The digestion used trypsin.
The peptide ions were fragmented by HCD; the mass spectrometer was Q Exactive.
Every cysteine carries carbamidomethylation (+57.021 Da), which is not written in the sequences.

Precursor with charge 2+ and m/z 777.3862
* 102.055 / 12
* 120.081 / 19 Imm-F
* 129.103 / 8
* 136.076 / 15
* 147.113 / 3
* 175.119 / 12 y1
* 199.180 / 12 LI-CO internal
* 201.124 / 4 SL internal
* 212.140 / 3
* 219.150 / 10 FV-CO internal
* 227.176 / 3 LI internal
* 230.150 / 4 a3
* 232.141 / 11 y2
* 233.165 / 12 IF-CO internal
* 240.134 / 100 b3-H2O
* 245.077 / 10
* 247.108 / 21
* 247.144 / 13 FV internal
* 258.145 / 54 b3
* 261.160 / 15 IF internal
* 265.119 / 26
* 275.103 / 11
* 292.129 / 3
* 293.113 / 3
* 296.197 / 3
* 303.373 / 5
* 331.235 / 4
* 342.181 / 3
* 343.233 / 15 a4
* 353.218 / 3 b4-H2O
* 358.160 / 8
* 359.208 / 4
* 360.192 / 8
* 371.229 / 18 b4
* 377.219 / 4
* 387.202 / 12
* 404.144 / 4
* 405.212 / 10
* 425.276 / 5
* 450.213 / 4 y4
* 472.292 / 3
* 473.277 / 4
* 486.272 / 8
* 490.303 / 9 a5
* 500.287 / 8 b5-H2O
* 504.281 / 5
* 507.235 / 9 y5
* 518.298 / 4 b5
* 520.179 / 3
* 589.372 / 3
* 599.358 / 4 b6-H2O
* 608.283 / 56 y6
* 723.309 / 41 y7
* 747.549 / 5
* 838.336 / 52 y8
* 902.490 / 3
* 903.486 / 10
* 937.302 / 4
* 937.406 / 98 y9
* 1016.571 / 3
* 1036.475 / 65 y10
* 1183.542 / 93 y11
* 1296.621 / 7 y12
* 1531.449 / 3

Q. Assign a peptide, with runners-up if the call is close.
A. GSLIFVVDDTGSMGR (near certain)

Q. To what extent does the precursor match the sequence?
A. The calculated value is m/z 777.3850, and the resulting error is +1.5 ppm.

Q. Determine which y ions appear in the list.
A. y1, y2, y4, y5, y6, y7, y8, y9, y10, y11 and y12.

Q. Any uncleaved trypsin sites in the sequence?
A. Zero missed sites.